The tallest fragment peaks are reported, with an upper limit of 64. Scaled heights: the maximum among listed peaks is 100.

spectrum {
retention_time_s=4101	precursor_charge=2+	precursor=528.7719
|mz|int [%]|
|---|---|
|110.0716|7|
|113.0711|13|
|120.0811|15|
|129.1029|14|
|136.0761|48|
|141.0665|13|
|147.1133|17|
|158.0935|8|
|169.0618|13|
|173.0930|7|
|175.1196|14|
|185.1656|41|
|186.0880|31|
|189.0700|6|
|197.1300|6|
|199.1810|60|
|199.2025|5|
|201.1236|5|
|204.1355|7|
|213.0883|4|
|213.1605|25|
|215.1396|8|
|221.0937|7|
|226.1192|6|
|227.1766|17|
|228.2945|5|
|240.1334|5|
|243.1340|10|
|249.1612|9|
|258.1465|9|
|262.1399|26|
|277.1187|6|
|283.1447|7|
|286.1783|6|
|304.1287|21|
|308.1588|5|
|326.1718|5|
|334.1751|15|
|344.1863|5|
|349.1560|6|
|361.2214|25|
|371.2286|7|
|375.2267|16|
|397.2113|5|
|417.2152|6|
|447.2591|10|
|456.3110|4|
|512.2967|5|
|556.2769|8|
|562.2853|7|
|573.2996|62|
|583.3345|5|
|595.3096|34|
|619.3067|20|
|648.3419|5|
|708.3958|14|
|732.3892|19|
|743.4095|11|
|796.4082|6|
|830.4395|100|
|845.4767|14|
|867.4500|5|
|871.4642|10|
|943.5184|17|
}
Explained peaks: Y immonium 136.0761; y(5) 595.3096; b(2) 186.0880; y(2) 262.1399; y(1) 147.1133; y(3) 375.2267; internal-YLG 334.1751; y(1)-H2O 129.1029; y(6) 708.3958; b(2)-NH3 169.0618; y(7) 871.4642; internal-LGYI 447.2591; a(2) 158.0935; b(3) 349.1560
Suggested sequence: ANYLGYIDK (secure, 99%)
Chemical formula: C49H73N11O15
Monoisotopic mass: 1055.5288 Da
Explained intensity: 28%
Cleavages seen: 6 of 8
Protein: EndoU domain-containing protein (101740108, A0A8R2APU2)
Protein positions: 258-266
Protein's organism: Bombyx mori
Precursor neutral mass: 1055.529 Da
Further peaks fit a co-eluting peptide: ILSGIPDSVR [z=2] - y(1) 175.1196; b(2) 227.1766; y(3) 361.2214; b(4) 371.2286; y(5) 573.2996; y(7) 743.4095; y(8) 830.4395; y(9) 943.5184

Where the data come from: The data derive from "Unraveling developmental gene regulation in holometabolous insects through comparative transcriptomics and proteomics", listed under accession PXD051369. Organism(s): Bombyx mori. Sample conditions: material: whole animal; time: pupa, day 3 post-pupation; stage: pupa. Digestion enzyme: trypsin. Acquisition details: instrument Orbitrap Exploris 480, fragmentation HCD.